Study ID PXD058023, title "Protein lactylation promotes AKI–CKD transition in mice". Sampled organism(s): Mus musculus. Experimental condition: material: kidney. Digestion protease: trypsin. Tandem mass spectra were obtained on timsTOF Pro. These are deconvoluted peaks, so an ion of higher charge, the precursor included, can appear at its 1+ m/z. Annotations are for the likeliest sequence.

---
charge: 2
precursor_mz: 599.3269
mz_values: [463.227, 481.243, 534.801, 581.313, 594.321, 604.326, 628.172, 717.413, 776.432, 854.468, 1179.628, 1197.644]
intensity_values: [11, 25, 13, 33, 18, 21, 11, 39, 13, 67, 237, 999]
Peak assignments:
- b3-H2O, 463.227
- b3, 481.243
- y8(2+), 534.801
- b4, 594.321
- y5, 604.326
- y6, 717.413
- b6-H2O, 776.432
- y7, 854.468
- precursor, 1197.644
Leading candidate: EK[hydroxyisobutyryl]HLSLEQK
Probability correct: 40%
Neutral mass: 1196.639 Da